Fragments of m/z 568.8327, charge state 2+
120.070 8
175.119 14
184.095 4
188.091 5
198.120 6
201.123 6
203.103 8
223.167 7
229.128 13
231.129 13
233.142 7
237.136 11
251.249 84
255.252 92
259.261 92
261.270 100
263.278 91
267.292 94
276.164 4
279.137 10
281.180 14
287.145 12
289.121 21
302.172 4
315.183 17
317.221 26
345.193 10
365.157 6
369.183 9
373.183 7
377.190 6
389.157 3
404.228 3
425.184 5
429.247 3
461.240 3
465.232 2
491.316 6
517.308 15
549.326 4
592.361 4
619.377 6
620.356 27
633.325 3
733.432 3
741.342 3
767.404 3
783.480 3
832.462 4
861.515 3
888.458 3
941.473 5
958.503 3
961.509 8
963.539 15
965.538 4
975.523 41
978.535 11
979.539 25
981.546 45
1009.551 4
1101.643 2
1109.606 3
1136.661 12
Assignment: [TMTpro]-SVELQTR
Certainty: probable
Could also be: nothing close
Mods: a TMTpro tag on the N-terminus; Chemical formula: C42[13C]7H86N12[15N]2O16; Calculated mass: 1135.6522 Da; Matched intensity: 8%; Bonds covered: 5 of 6; Order not fixed by the main ion series: S1-V2
Annotated peaks: 175.12 y1; 276.16 y2; 404.23 y3; 491.32 b2; 517.31 y4; 592.36 a3; 620.36 b3; 733.43 b4; 861.52 b5; 1136.66 precursor

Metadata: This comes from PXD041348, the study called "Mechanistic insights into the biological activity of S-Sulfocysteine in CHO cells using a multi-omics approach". Sample source (organism): Cricetulus griseus. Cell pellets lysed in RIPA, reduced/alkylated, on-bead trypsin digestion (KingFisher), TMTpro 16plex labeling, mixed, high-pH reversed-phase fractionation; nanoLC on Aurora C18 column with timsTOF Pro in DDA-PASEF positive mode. Recorded for this sample: run type: fraction series; strain: CHO-K1 GS; material: cells; extract: tryptic peptides, high pH reversed-phase fraction; fraction: fraction 2. Digested with trypsin. Mass spectrometer used: timsTOF Pro.